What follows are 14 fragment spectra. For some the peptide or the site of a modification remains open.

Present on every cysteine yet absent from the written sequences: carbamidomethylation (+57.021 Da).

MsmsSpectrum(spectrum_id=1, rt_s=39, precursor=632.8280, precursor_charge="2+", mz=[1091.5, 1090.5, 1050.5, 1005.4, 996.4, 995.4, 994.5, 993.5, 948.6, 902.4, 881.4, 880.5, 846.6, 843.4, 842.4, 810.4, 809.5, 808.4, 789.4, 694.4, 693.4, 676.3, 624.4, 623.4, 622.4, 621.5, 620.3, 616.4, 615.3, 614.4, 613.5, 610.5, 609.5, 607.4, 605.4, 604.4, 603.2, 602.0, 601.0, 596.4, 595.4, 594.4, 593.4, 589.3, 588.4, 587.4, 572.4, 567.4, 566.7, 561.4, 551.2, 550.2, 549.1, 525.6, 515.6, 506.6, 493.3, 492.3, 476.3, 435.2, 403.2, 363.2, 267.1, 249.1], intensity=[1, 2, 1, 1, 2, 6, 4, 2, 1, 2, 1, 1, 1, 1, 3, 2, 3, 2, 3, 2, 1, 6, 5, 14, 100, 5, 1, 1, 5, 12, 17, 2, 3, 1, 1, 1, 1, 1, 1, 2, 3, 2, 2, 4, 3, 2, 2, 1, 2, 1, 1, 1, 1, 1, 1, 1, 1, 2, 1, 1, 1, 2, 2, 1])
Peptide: YAQLLSEAQNK
Assignment confidence: 0.90
Stretches of unproven order: Y1-L4, L5-K11
Annotation: {"789.4": "y7", "1090.5": "a10"}

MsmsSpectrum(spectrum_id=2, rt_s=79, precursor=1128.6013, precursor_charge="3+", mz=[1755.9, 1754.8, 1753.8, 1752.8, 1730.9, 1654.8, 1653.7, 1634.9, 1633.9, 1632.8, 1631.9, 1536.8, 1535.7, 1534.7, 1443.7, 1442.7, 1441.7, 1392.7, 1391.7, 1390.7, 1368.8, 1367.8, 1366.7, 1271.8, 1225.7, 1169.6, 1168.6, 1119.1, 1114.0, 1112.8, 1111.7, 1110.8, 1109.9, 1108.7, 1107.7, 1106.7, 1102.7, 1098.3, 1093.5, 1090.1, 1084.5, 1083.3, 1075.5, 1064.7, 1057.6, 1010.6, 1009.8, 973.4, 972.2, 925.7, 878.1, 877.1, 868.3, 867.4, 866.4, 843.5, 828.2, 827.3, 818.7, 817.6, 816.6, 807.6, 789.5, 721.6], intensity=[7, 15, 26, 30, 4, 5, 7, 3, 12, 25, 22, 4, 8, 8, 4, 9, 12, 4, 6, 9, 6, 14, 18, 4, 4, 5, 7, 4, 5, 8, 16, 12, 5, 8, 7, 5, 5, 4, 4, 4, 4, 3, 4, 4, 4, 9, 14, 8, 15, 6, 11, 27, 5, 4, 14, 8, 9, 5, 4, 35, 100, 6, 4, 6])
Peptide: KRPEQPALATFAMPDVPPAPTPVEPAVSVATAK
Assignment confidence: 0.90
Stretches of unproven order: K1-M13, P14-D15, P18-A19, P20-T21, P22-E24, P25-K33
Annotation: {"843.5": "y9", "1168.6": "y12 +PVE", "1366.7": "y14 +PT", "1534.7": "y16 +PA", "1631.9": "y17 +P", "816.6": "y17++", "1730.9": "y18 +V", "866.4": "y18++", "972.2": "y20++ +PD", "1441.7": "b13", "1653.7": "b15 +PD", "827.3": "b15++", "1752.8": "b16 +V", "877.1": "b16++", "1009.8": "b19++ +PPA", "1108.7": "b21++ +PT", "789.5": "b7-H2O", "1075.5": "b10-NH3", "1169.6": "y12 13C", "1367.8": "y14 13C", "1442.7": "b13 13C", "1535.7": "y16 13C", "1632.8": "y17 13C", "1654.8": "b15 13C", "1753.8": "b16 13C"}

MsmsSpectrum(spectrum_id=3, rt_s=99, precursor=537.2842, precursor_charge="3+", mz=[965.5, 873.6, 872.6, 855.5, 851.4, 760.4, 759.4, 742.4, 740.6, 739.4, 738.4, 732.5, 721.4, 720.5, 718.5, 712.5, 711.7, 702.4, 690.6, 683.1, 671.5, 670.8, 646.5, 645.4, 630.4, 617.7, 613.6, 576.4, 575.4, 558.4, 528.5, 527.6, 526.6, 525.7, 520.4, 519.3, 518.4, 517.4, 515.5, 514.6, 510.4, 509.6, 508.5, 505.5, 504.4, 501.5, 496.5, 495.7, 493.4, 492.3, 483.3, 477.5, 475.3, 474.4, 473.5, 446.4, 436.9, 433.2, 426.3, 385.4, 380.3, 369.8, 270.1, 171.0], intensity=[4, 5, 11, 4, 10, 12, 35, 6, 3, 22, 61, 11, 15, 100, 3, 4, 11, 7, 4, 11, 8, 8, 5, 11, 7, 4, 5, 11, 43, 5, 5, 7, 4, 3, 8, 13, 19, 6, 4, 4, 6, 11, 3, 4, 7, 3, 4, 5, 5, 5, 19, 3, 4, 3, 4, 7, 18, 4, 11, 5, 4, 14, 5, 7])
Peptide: GIVDFLNLYEEAVK
Assignment confidence: 0.99
Stretches of unproven order: G1-I2, D4-L6, E11-A12
Annotation: {"446.4": "y4", "575.4": "y5 +E", "738.4": "y6 +Y", "369.8": "y6++", "851.4": "y7 +L", "426.3": "y7++", "965.5": "y8 +N", "483.3": "y8++", "720.5": "y12++", "270.1": "b3 +GIV", "645.4": "b6 +DFL", "759.4": "b7 +N", "380.3": "b7++", "872.6": "b8 +L", "436.9": "b8++", "518.4": "b9++ +Y", "683.1": "b12++ +EEA", "732.5": "b13++ +V", "742.4": "b7-NH3", "855.5": "b8-NH3", "576.4": "y5 13C", "646.5": "b6 13C", "739.4": "y6 13C", "760.4": "b7 13C", "873.6": "b8 13C"}

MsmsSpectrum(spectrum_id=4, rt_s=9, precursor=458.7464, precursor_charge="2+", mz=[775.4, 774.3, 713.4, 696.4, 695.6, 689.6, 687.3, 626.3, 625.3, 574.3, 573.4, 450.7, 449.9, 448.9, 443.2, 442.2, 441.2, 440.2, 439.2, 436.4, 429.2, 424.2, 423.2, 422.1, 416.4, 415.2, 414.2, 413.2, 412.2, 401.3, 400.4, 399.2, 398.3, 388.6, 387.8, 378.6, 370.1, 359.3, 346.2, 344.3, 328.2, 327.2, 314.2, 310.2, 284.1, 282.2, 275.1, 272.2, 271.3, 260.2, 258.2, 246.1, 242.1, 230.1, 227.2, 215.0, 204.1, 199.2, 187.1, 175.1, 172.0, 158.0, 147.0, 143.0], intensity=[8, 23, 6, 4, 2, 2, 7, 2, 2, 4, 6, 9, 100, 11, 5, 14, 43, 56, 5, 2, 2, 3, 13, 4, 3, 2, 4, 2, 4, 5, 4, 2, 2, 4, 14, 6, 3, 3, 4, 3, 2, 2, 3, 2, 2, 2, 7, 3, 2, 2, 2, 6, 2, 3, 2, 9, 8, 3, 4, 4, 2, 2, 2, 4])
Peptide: AASNLNAAGK
Assignment confidence: 0.90
Stretches of unproven order: L5-N6, G9-K10
Annotation: {"204.1": "y2 +GK", "275.1": "y3 +A", "346.2": "y4 +A", "573.4": "y6 +LN", "687.3": "y7 +N", "774.3": "y8 +S", "387.8": "y8++", "423.2": "y9++ +A", "143.0": "b2 +AA", "230.1": "b3 +S", "713.4": "b8", "187.1": "y2-NH3", "439.2": "b5-H2O", "440.2": "b5-NH3", "696.4": "b8-NH3", "449.9": "prec-H2O++", "775.4": "y8 13C"}

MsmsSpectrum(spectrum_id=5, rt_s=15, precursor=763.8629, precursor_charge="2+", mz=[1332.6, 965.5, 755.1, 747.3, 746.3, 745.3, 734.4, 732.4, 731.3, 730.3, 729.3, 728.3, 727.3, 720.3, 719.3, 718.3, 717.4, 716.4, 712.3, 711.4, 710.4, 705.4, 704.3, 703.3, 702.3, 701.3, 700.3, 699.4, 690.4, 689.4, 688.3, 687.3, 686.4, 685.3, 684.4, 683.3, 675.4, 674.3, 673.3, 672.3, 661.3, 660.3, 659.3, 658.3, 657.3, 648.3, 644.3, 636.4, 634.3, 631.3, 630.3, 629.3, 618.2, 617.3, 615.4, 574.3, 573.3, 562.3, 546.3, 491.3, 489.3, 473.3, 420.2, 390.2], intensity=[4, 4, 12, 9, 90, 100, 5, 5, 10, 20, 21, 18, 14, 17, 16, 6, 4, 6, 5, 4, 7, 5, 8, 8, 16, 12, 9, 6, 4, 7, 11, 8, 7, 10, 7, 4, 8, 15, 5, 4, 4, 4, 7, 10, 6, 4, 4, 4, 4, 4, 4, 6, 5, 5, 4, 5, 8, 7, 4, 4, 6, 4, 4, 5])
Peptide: HGGTQEQQVAAASDK
Assignment confidence: 0.90
Stretches of unproven order: H1-G2, G3-Q8, A12-K15
Annotation: {"420.2": "y4", "491.3": "y5 +A", "562.3": "y6 +A", "661.3": "y7 +V", "1332.6": "y13", "965.5": "b9", "473.3": "y5-H2O", "644.3": "y7-NH3", "720.3": "b7-H2O", "755.1": "prec-H2O++"}

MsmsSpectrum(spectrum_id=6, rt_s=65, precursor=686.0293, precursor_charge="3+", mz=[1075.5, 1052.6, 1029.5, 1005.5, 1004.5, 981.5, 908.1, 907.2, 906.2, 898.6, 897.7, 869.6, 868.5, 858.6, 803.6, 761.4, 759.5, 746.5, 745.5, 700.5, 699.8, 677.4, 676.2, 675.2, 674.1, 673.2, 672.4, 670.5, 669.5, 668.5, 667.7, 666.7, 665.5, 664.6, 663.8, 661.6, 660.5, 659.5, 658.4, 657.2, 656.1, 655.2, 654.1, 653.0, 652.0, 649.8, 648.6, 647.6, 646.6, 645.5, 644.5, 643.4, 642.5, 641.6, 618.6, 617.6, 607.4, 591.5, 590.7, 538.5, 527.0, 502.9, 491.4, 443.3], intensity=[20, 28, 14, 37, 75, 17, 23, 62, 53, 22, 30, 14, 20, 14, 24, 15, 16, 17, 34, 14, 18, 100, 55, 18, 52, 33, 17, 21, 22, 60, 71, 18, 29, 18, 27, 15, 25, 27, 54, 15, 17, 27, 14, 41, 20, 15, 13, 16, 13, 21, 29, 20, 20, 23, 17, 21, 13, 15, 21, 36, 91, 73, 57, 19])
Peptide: RDDTAVPLLAPNQDVYLR
Assignment confidence: 0.90
Stretches of unproven order: R1-V6, P7-L8, P11-Q13, D14-V15, Y16-R18
Annotation: {"665.5": "y5", "1004.5": "y8 +PNQ", "502.9": "y8++", "1075.5": "y9 +A", "538.5": "y9++", "658.4": "b6", "868.5": "b8 +PL", "981.5": "b9 +L", "491.4": "b9++", "1052.6": "b10 +A", "527.0": "b10++", "803.6": "b15++", "659.5": "b6 13C", "869.6": "b8 13C", "1005.5": "y8 13C"}

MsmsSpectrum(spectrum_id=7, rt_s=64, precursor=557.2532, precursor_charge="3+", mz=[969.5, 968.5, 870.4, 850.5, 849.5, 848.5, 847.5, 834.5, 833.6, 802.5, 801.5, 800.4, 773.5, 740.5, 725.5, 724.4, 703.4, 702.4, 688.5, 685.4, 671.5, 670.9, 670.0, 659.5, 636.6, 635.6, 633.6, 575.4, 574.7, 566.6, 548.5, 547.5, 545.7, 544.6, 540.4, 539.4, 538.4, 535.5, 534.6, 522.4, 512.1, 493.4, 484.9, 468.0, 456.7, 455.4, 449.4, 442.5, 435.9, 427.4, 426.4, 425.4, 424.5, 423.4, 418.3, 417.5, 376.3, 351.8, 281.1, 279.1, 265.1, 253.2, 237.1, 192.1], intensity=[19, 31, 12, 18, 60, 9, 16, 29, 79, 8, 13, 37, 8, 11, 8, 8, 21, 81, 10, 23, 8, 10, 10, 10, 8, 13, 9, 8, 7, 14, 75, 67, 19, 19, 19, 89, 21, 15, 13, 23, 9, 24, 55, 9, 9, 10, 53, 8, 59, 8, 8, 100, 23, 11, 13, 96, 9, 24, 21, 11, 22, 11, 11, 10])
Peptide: FFQVYDPAYYDNK
Assignment confidence: 0.99
Stretches of unproven order: Q3-V4, D11-K13
Annotation: {"376.3": "y3 +DNK", "539.4": "y4 +Y", "702.4": "y5 +Y", "351.8": "y5++", "773.5": "y6 +A", "870.4": "y7 +P", "435.9": "y7++", "493.4": "y8++ +D", "574.7": "y9++ +Y", "688.5": "y11++ +QV", "522.4": "b4", "685.4": "b5 +Y", "800.4": "b6 +D", "449.4": "b7++ +P", "968.5": "b8 +A", "484.9": "b8++", "566.6": "b9++ +Y", "540.4": "y4 13C", "703.4": "y5 13C", "801.5": "b6 13C", "969.5": "b8 13C"}

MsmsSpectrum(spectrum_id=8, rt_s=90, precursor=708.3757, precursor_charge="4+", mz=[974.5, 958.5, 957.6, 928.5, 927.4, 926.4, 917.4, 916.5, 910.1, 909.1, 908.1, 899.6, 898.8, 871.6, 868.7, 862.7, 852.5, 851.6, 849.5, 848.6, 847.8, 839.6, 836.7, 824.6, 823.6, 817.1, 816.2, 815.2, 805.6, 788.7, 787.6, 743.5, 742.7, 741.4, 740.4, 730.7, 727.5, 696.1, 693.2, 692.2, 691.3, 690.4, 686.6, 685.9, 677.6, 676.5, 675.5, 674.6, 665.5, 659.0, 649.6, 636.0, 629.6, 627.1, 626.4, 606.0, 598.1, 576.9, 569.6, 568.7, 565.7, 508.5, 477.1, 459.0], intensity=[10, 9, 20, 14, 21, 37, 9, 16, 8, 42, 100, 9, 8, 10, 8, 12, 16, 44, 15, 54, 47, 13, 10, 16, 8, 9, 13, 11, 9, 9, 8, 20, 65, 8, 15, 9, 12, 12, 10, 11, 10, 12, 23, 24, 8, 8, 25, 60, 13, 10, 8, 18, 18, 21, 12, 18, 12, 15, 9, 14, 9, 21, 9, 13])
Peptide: VQQLIHPGAEALLLPNPISVEM[+15.9949]SAMR
Assignment confidence: 0.55
Alternatives: VQQLIHPGAEALLLPNPISVEMSAM[+15.9949]R (prob. 0.35)
Too few site-determining ions to place the modification firmly.
Annotation, assuming the first: {"740.4": "y6", "926.4": "y8 +SV", "674.6": "y12++", "787.6": "y14++ +LL", "868.7": "y24+++", "629.6": "b12++", "685.9": "b13++ +L", "742.7": "b14++ +L", "847.8": "b16++ +PN", "741.4": "y6 13C", "927.4": "y8 13C"}

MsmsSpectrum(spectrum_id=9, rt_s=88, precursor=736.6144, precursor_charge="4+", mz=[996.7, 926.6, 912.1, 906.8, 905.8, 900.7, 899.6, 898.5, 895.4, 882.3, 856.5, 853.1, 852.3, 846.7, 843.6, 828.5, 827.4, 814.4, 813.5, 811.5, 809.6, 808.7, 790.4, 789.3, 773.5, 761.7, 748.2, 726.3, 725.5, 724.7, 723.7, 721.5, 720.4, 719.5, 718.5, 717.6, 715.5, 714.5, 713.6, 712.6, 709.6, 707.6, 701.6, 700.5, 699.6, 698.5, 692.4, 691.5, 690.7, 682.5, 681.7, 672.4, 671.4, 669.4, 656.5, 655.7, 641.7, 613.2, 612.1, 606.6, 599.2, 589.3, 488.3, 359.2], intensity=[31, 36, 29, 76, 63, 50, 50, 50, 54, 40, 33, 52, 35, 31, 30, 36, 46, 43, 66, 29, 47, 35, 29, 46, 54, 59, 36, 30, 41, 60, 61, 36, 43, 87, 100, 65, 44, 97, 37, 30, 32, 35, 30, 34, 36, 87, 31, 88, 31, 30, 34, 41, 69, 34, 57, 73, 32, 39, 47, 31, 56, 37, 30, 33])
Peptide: GETTPAVVETAALSAAIQEESVAETESPR
Assignment confidence: 0.90
Stretches of unproven order: G1-A15, A16-V22, S27-R29
Annotation: {"359.2": "y3 +SPR", "488.3": "y4 +E", "589.3": "y5 +T", "718.5": "y6 +E", "789.3": "y7 +A", "773.5": "y14++", "790.4": "y7 13C"}

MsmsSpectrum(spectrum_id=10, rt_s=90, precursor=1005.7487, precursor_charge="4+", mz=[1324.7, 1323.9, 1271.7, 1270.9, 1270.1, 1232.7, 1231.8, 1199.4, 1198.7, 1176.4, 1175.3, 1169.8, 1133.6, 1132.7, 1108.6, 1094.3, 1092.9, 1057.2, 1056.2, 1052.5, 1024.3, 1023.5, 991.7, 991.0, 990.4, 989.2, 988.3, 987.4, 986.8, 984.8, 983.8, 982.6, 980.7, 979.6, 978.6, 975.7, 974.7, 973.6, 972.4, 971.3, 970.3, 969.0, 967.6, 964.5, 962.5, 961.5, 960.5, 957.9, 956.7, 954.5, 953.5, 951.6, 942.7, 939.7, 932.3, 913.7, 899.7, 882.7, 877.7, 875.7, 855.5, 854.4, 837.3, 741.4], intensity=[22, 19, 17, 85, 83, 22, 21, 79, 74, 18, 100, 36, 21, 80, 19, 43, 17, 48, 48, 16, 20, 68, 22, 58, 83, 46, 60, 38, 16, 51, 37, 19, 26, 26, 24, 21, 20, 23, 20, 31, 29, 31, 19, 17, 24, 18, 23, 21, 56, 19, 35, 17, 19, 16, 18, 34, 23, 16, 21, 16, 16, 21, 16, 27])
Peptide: LVDVAQDLVVTEDDCGTHEGILMTPVIEGGDVKEPLR
Assignment confidence: 0.90
Stretches of unproven order: L1-V2, D3-V4, A5-L8, E12-H18, G20-I21, L22-E28, G29-K33, E34-R37
Annotation: {"970.3": "y9", "877.7": "y16++", "962.5": "y18++ +GI", "956.7": "y26+++", "990.4": "y27+++ +T", "1023.5": "y28+++ +V", "1198.7": "y33+++", "1270.1": "y35+++ +DV", "854.4": "b8", "953.5": "b9 +V", "1052.5": "b10 +V", "984.8": "b18++", "1169.8": "b33+++", "741.4": "y6 or b7", "913.7": "y8 or y25+++", "954.5": "b9 13C"}

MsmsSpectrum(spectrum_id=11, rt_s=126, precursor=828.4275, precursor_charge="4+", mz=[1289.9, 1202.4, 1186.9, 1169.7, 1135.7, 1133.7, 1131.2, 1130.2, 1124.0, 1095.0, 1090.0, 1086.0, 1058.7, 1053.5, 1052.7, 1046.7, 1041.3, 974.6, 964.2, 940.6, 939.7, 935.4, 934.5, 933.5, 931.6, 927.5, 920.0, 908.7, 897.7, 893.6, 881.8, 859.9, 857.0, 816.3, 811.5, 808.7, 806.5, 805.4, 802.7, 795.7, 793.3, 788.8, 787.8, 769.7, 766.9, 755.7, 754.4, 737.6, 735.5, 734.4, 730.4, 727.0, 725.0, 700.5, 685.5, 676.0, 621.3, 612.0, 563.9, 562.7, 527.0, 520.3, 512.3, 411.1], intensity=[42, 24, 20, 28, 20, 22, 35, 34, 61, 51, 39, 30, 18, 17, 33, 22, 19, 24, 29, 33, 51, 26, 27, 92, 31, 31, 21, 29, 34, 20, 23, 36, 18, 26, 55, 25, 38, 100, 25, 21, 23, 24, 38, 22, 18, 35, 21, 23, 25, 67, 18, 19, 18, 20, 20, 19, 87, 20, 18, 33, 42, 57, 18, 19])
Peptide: LQAQASGVALLADEQLQQLEASLQALTDEEK
Assignment confidence: 0.90
Stretches of unproven order: L1-A5, S6-L10, D13-Q15, L16-A21, D28-K31
Annotation: {"520.3": "y4", "621.3": "y5 +T", "734.4": "y6 +L", "805.4": "y7 +A", "933.5": "y8 +Q", "1046.7": "y9 +L", "908.7": "y16++", "1095.0": "y19++ +DEQ", "1130.2": "y20++ +A", "1186.9": "y21++ +L", "512.3": "b5", "939.7": "b10", "1052.7": "b11 +L", "1090.0": "b21++", "735.5": "y6 13C", "806.5": "y7 13C", "934.5": "y8 13C", "940.6": "b10 13C", "1053.5": "b11 13C"}

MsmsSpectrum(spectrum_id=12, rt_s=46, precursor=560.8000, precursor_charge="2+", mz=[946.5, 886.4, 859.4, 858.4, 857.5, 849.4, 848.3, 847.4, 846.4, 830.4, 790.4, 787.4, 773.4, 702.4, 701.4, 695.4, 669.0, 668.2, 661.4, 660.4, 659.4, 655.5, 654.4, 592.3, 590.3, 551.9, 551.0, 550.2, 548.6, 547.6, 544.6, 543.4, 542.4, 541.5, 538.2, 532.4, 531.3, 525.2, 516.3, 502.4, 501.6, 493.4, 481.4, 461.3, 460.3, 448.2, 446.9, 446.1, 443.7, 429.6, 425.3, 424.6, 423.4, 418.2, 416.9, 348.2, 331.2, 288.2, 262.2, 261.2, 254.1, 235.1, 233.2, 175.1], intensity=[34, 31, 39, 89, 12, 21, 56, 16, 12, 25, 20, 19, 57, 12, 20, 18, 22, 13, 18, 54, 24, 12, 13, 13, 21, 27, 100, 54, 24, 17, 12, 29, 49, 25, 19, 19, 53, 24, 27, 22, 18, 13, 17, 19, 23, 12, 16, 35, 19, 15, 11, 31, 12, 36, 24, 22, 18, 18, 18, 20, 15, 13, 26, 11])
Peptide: AYILEAEGVR
Assignment confidence: 0.99
Stretches of unproven order: none
Annotation: {"175.1": "y1 +R", "331.2": "y3 +GV", "460.3": "y4 +E", "531.3": "y5 +A", "660.4": "y6 +E", "773.4": "y7 +L", "886.4": "y8 +I", "525.2": "y9++ +Y", "235.1": "b2 +AY", "348.2": "b3 +I", "461.3": "b4 +L", "590.3": "b5 +E", "790.4": "b7 +AE", "847.4": "b8 +G", "946.5": "b9 +V", "532.4": "y5 13C"}

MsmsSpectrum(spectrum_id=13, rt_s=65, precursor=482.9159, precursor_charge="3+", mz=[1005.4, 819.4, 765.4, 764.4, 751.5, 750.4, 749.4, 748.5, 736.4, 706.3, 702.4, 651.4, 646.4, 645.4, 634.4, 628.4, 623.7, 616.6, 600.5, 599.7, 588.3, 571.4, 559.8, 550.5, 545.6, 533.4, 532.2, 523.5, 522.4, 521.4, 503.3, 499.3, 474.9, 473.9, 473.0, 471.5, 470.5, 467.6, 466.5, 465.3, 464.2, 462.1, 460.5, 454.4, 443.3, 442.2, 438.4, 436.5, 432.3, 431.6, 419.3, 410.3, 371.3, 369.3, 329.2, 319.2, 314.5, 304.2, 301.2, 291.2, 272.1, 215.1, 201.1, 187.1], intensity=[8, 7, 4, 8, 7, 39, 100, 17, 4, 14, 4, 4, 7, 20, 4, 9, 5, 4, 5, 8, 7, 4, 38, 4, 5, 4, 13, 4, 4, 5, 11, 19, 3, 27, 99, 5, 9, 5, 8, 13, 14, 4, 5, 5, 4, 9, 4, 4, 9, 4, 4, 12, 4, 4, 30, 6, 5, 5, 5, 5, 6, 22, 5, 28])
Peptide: SPMYAGVIEGIGPR
Assignment confidence: 0.90
Stretches of unproven order: S1-V7, P13-R14
Annotation: {"272.1": "y2 +PR", "329.2": "y3 +G", "442.2": "y4 +I", "499.3": "y5 +G", "628.4": "y6 +E", "371.3": "y7++ +I", "706.3": "b7", "819.4": "b8 +I", "410.3": "b8++", "1005.4": "b10 +EG", "503.3": "b10++", "559.8": "b11++ +I", "588.3": "b12++ +G", "532.2": "b5-H2O", "443.3": "y4 13C", "533.4": "b5-H2O 13C"}

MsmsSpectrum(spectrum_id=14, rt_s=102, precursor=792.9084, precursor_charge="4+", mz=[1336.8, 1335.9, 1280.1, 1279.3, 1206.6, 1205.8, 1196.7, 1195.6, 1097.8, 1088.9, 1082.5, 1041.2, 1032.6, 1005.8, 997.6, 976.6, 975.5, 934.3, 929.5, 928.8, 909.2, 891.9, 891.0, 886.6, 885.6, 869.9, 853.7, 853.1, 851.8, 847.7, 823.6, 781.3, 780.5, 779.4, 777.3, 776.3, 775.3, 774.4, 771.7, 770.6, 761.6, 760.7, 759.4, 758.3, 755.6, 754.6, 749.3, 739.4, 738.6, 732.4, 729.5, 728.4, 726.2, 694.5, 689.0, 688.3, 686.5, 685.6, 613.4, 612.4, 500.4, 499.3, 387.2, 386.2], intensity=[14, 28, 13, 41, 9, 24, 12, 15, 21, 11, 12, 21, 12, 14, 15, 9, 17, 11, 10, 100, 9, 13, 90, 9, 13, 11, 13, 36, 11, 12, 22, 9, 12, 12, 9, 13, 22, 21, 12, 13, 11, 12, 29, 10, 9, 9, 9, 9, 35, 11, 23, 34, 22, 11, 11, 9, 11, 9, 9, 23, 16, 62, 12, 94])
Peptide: LCANVPAQHAIQTALGGYQSISEFILPGGR
Assignment confidence: 0.90
Stretches of unproven order: L1-A14, L15-G16, G17-S20, S22-E23, P27-R30
Annotation: {"386.2": "y4", "499.3": "y5 +L", "612.4": "y6 +I", "759.4": "y7 +F", "975.5": "y9 +SE", "847.7": "y16++", "738.6": "b14++", "823.6": "b16++ +LG", "1041.2": "b20++", "1097.8": "b21++ +I", "1205.8": "b23++ +SE", "1279.3": "b24++ +F", "1335.9": "b25++ +I", "997.6": "y19++ or b19++", "387.2": "y4 13C", "500.4": "y5 13C", "613.4": "y6 13C", "976.6": "y9 13C"}

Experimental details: The peptides come from proteins digested with trypsin. Analysis was carried out on LTQ Orbitrap Velos. Fragment masses are of low resolution, good to about 0.5 m/z.